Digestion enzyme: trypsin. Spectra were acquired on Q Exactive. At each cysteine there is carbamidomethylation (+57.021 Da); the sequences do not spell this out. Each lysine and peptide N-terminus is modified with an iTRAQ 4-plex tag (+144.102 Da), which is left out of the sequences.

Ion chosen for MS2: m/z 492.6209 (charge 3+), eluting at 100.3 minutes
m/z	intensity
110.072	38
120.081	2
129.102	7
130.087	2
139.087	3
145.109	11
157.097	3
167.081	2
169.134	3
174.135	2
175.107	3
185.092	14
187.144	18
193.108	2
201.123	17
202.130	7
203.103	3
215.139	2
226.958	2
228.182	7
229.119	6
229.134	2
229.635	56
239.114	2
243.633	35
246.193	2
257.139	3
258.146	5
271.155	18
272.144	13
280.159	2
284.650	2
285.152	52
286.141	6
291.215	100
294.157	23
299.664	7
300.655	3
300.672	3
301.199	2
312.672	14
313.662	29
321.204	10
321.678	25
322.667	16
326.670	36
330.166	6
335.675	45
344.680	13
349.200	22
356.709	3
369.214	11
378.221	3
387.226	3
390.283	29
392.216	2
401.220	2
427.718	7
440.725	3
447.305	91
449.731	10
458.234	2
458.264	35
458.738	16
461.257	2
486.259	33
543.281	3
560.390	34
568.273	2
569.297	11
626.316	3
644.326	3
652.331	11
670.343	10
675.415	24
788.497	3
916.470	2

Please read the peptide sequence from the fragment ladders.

The precursor appears at m/z 492.6209 with charge 3+; its neutral mass is 1474.841 Da.

The y series is read from the C-terminus and starts from water plus a proton (19.018):
y1 291.215: +272.197 = K(+144.10)
y2 390.283: +99.068 = V
y3 447.305: +57.022 = G
y4 560.390: +113.085 = L/I
y5 675.415: +115.025 = D
y6 788.497: +113.082 = L/I
End of the y ladder to MH+: 687.35 = an open gap

b ions in order from the N-terminus, measured from a proton (1.007):
b1 202.130: +201.123 = G with the terminal +144.10
b2 349.200: +147.070 = F
b3 486.259: +137.059 = H
b? 916.470: +430.211 = an open gap

Given the precursor mass, the b ion at 486.259 and the y ion at 788.497 break bonds that are 202.10 apart: tentatively T + T

Combined: GFH[202.10]LDLGVK. These steps give only the mass of each gap. L = Leu or Ile.

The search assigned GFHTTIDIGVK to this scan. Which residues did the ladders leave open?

202.10 = TT (calculated 202.095)
Total: 1474.839 Da calculated, 1474.841 Da from the precursor.

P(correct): 99%
Labelled peaks: 291.215 y_1; 390.283 y_2; 447.305 y_3; 560.390 y_4; 675.415 y_5; 788.497 y_6; 202.130 b_1; 349.200 b_2; 486.259 b_3; 243.633 b_3^2; 294.157 b_4^2; 344.680 b_5^2; 401.220 b_6^2; 916.470 b_7; 458.738 b_7^2; 569.297 b_4-H2O; 285.152 b_4-H2O^2; 670.343 b_5-H2O; 335.675 b_5-H2O^2; 392.216 b_6-H2O^2; 449.731 b_7-H2O^2; 174.135 a_1; 321.204 a_2; 458.264 a_3; 129.102 int. GV-CO; 157.097 int. GV; 175.107 int. TT-CO; 185.092 int. TT-H2O; 187.144 int. TI-CO; 201.123 int. ID-CO; 203.103 int. TT; 215.139 int. TI; 229.119 int. ID; 239.114 int. HT; 286.141 int. DIG; 330.166 int. TID; 110.072 imm(H); 120.081 imm(F); 145.109 whole tag